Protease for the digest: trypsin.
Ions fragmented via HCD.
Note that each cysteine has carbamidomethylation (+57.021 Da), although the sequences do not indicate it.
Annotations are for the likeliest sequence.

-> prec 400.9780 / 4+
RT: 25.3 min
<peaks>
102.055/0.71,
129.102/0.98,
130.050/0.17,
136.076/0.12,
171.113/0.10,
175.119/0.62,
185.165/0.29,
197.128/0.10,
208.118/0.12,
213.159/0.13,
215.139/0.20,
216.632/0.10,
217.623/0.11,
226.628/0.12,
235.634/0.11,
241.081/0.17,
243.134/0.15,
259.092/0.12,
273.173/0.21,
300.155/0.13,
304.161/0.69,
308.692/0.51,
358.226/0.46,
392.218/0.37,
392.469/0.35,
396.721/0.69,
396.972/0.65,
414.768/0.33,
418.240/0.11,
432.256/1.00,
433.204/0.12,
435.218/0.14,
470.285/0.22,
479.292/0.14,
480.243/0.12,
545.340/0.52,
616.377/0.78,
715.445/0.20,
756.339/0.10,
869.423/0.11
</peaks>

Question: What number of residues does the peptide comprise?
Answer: It contains 13 residues.

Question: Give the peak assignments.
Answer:
432.256 y3
129.102 b2^2
616.377 y5
102.055 Imm-E
304.161 y2
396.721 p-17^4
396.972 p-17^4 iso1
175.119 y1
545.340 y4
308.692 y5^2
358.226 y6^2
414.768 y7^2
185.165 LV-28 internal
470.285 y8-18^2
273.173 y4^2
215.139 EL-28 internal
715.445 y6
241.081 EE-18 internal
243.134 EL internal
479.292 y8^2
435.218 b7-17^2
213.159 LV internal
208.118 y3-17^2
259.092 EE internal
869.423 b7-17
756.339 b6-17
171.113 VA internal
216.632 y3^2

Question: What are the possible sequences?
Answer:
* KKEEEELVALKER, probability 0.99

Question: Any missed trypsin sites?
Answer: 3 missed, following K1, K2 and K11.

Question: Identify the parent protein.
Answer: Troponin T, fast skeletal muscle (TNNT3, P45378), residues 94 to 106; it is shared, with other genes numbering 1.